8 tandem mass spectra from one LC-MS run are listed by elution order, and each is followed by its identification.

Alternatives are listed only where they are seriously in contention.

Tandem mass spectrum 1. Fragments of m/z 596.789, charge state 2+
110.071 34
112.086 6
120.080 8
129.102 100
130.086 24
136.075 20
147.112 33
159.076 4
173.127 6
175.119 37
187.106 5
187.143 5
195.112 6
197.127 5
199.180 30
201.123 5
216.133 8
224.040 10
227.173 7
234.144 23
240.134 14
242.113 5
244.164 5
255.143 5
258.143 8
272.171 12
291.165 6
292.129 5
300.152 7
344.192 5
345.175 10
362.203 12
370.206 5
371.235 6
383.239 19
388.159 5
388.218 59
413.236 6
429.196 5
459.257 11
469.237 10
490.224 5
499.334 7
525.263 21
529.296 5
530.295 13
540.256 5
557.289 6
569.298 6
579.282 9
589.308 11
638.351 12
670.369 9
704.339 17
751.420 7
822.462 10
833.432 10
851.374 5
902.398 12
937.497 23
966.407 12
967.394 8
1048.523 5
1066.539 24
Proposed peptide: ILDM[+15.9949]C[+71.0371]AAPGSK
Certainty: 0.90
Next best: none in contention
Assignments: {"y1": 147.112, "y2": 234.144, "y3": 291.165, "y4": 388.218, "y5": 459.257, "y6": 530.295, "y7": 704.339, "y8": 851.374, "y9": 966.407, "y10 2+": 540.256, "b2": 227.173, "b8": 902.398, "y1-H2O": 129.102, "y1-NH3": 130.086, "y2-H2O": 216.133, "y4-H2O": 370.206, "a2": 199.180, "int AAP": 240.134, "int PGS": 242.113}

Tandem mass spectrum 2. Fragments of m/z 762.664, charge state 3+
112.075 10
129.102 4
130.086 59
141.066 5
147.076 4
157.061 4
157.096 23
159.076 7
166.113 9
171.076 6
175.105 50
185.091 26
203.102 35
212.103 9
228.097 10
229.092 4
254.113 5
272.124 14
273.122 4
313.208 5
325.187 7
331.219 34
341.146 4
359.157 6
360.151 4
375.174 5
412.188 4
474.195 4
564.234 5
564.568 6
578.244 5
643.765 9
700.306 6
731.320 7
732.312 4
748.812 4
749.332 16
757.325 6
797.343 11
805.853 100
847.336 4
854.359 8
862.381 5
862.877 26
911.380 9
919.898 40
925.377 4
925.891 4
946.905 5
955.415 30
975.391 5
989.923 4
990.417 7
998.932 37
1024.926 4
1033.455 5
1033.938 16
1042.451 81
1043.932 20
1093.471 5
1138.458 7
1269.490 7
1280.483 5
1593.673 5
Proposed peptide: TTSSANNPNLMYQDEC[+71.0371]DRR
Certainty: 0.90
Next best: none in contention
Assignments: {"y2": 331.219, "y2 2+": 166.113, "y5": 749.332, "y5 2+": 375.174, "y8 2+": 578.244, "y9 2+": 643.765, "y10 2+": 700.306, "y11 2+": 757.325, "y12 2+": 805.853, "y13 2+": 862.877, "y14 2+": 919.898, "y15 2+": 955.415, "y16 2+": 998.932, "y17 2+": 1042.451, "b2": 203.102, "y2-H2O": 313.208, "y5-H2O": 731.320, "y5-NH3": 732.312, "y6-NH3": 847.336, "y7-NH3": 975.391, "y8-NH3": 1138.458, "y9-NH3": 1269.490, "y11-NH3 2+": 748.812, "y12-NH3": 1593.673, "y12-NH3 2+": 797.343, "y13-NH3 2+": 854.359, "y14-NH3 2+": 911.380, "y15-NH3 2+": 946.905, "y16-H2O 2+": 989.923, "y16-NH3 2+": 990.417, "y17-NH3 2+": 1033.938, "b2-H2O": 185.091, "b3-H2O": 272.124, "b4-H2O": 359.157, "a2": 175.105, "int SA-H2O": 141.066, "int SA": 159.076, "int NP": 212.103, "int NN": 229.092, "int PNL": 325.187, "int SSAN": 360.151}

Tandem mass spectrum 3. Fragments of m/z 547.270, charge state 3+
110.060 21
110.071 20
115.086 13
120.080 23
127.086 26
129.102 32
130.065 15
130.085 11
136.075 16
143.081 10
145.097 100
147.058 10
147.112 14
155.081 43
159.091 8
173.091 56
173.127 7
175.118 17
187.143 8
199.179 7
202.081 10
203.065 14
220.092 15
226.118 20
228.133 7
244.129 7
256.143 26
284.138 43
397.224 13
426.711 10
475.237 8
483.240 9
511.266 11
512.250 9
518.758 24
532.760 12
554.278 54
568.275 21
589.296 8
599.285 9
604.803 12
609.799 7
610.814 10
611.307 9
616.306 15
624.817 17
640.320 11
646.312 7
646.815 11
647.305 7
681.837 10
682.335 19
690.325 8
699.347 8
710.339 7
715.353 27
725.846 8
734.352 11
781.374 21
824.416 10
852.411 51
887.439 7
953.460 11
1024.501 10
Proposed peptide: ATAAEC[+71.0371]LRHPWLNS
Certainty: 0.90
Next best: none in contention
Assignments: {"y2": 220.092, "y5": 616.306, "y12 2+": 734.352, "b2": 173.091, "b3": 244.129, "b8": 887.439, "b9": 1024.501, "y2-H2O": 202.081, "y2-NH3": 203.065, "y5-NH3": 599.285, "y11-NH3 2+": 690.325, "y12-NH3 2+": 725.846, "b2-H2O": 155.081, "b3-H2O": 226.118, "a2": 145.097, "int PWL": 397.224, "int PWLN": 511.266, "Imm-H": 110.071, "Imm-W": 159.091}

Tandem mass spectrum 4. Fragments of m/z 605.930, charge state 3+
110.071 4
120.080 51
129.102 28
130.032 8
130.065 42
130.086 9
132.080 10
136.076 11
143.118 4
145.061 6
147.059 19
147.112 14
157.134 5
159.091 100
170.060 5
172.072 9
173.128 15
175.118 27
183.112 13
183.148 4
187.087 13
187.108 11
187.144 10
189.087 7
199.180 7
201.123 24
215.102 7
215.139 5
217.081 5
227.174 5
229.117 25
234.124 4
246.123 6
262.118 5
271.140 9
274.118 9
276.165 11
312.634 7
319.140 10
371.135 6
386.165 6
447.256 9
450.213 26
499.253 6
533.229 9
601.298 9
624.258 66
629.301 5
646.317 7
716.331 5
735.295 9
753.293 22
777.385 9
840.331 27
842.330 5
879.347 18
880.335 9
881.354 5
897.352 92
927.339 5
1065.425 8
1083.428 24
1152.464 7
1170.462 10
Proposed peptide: LDVGNFSWGSEC[+71.0371]C[+71.0371]TR
Certainty: 0.90
Next best: none in contention
Assignments: {"y1": 175.118, "y2": 276.165, "y3": 450.213, "y4": 624.258, "y4 2+": 312.634, "y5": 753.293, "y6": 840.331, "y7": 897.352, "y8": 1083.428, "y9": 1170.462, "b2": 229.117, "b5": 499.253, "b6": 646.317, "y5-H2O": 735.295, "y7-H2O": 879.347, "y8-H2O": 1065.425, "a2": 201.123, "int GS": 145.061, "int GN": 172.072, "int DV-CO": 187.108, "int SE-CO": 189.087, "int DV": 215.102, "int SE": 217.081, "int NF-CO": 234.124, "int SW-CO": 246.123, "int NF": 262.118, "int VGN": 271.140, "int SW": 274.118, "int GNF": 319.140, "int DVGN": 386.165, "Imm-F": 120.080, "Imm-W": 159.091}

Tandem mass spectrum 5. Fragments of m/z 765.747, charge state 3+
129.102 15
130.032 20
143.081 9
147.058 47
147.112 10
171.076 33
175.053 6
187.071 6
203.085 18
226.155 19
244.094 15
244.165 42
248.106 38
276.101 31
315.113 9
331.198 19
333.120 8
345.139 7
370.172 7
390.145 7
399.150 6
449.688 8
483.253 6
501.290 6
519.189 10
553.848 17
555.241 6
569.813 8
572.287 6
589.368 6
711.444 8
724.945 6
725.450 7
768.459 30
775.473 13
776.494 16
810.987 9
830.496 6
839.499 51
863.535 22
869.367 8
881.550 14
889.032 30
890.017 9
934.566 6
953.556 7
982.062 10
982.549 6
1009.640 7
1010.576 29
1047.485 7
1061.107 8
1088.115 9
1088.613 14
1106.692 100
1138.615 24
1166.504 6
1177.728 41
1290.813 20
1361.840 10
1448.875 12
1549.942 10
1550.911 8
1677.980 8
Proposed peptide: C[+71.0371]TGGEVGATSALAPKIGPLGLSPK
Certainty: 0.90
Next best: none in contention
Assignments: {"y1": 147.112, "y2": 244.165, "y3": 331.198, "y7": 711.444, "y8": 768.459, "y9": 881.550, "y10": 1009.640, "y11": 1106.692, "y11 2+": 553.848, "y12": 1177.728, "y12 2+": 589.368, "y13": 1290.813, "y14": 1361.840, "y15": 1448.875, "y15 2+": 724.945, "y16": 1549.942, "y16 2+": 775.473, "y17 2+": 810.987, "y18": 1677.980, "y18 2+": 839.499, "y19 2+": 889.032, "y20 2+": 953.556, "y21 2+": 982.062, "y22 2+": 1010.576, "y23 2+": 1061.107, "b2": 276.101, "b3": 333.120, "b4": 390.145, "b5": 519.189, "y1-H2O": 129.102, "y2-H2O": 226.155, "y9-H2O": 863.535, "y18-H2O 2+": 830.496, "b3-H2O": 315.113, "a1": 147.058, "a2": 248.106, "int GE": 187.071, "int GGE": 244.094, "int TGGE": 345.139, "y15 2+ isotope": 725.450}

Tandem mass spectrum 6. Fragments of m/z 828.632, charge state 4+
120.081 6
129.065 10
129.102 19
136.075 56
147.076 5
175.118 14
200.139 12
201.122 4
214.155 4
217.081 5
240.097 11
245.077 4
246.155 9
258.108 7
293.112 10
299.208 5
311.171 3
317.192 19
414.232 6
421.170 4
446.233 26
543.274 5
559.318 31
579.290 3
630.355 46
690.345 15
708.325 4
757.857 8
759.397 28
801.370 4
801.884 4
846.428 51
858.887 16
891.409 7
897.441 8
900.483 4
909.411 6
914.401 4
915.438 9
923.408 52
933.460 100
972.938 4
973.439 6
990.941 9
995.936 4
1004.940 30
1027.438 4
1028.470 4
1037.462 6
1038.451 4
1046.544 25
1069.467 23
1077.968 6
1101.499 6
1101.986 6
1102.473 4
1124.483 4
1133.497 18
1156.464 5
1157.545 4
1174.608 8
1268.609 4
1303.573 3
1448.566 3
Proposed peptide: AKVDEFPLC[+71.0371]GHM[+15.9949]VSDEYEQLSSEALEAAR
Certainty: 0.90
Next best: none in contention
Assignments: {"y1": 175.118, "y2": 246.155, "y3": 317.192, "y4": 446.233, "y5": 559.318, "y6": 630.355, "y7": 759.397, "y8": 846.428, "y9": 933.460, "y10": 1046.544, "y11": 1174.608, "b2": 200.139, "b3": 299.208, "b4": 414.232, "b5": 543.274, "b6": 690.345, "b8": 900.483, "b11": 1268.609, "b12 2+": 708.325, "b13 2+": 757.857, "b14 2+": 801.370, "b15 2+": 858.887, "b16 2+": 923.408, "b17 2+": 1004.940, "b18 2+": 1069.467, "b19 2+": 1133.497, "y11-NH3 2+": 579.290, "b16-H2O 2+": 914.401, "b17-H2O 2+": 995.936, "b19-H2O 2+": 1124.483, "int LS": 201.122, "int SE": 217.081, "int EQ-H2O": 240.097, "int DE": 245.077, "int EQ": 258.108, "int EY": 293.112, "int YEQ": 421.170, "Imm-F": 120.081, "Imm-Y": 136.075}

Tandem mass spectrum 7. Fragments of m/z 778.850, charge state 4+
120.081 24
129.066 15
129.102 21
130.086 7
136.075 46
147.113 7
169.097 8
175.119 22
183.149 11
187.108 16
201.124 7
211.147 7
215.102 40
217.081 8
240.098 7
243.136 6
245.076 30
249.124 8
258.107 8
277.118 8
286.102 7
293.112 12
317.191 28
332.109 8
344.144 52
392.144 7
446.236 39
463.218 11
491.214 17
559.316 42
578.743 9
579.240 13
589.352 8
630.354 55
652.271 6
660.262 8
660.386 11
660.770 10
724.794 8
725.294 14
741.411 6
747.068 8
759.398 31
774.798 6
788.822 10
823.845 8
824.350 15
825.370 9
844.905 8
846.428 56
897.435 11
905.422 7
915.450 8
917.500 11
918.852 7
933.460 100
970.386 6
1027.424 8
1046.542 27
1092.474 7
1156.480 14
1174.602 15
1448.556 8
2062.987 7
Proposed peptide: VDEFPLC[+71.0371]GHM[+15.9949]VSDEYEQLSSEALEAAR
Certainty: 0.90
Next best: none in contention
Assignments: {"y1": 175.119, "y3": 317.191, "y4": 446.236, "y5": 559.316, "y6": 630.354, "y7": 759.398, "y8": 846.428, "y9": 933.460, "y10": 1046.542, "y11": 1174.602, "b2": 215.102, "b3": 344.144, "b4": 491.214, "b14 2+": 823.845, "y9-H2O": 915.450, "a2": 187.108, "a4": 463.218, "int LS": 201.124, "int SE": 217.081, "int EQ-H2O": 240.098, "int DE": 245.076, "int EF-CO": 249.124, "int EQ": 258.107, "int EF": 277.118, "int EY": 293.112, "int SDE": 332.109, "int DEF": 392.144, "Imm-F": 120.081, "Imm-Y": 136.075, "b14 2+ isotope": 824.350}

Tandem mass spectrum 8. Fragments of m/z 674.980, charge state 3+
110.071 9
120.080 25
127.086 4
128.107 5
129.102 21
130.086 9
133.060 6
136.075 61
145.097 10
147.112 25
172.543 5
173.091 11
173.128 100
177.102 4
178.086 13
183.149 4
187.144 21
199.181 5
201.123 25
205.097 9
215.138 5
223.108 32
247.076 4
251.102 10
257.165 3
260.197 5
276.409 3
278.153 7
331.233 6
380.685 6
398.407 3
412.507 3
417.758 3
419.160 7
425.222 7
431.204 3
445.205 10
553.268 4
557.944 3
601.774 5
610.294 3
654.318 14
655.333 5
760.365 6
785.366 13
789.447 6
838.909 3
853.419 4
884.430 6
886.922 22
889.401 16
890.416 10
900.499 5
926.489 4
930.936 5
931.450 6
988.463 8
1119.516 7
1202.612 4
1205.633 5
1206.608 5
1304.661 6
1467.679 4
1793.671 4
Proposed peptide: YSPFRTEEEVMTQFMK
Certainty: 0.90
Next best: none in contention
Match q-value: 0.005; Stretches of unproven order: Y1-S2, P3-E9, T12-Q13
Assignments: {"y1": 147.112, "y2": 278.153, "y3": 425.222, "y5": 654.318, "y6": 785.366, "y7": 884.430, "y14 2+": 886.922, "b2": 251.102, "y1-H2O": 129.102, "y1-NH3": 130.086, "a2": 223.108, "int PFRTEE": 760.365, "Imm-F": 120.080, "Imm-Y": 136.075}

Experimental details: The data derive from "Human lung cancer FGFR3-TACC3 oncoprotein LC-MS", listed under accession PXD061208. Material from Homo sapiens was analysed. Sample conditions: strain: A549; material: cell lysate immunoprecipitate; genotype: FGFR3 overexpression; extract: anti-FLAG immunoprecipitation. Protease used: trypsin. Fragmentation by HCD; spectra measured on Orbitrap Exploris 480.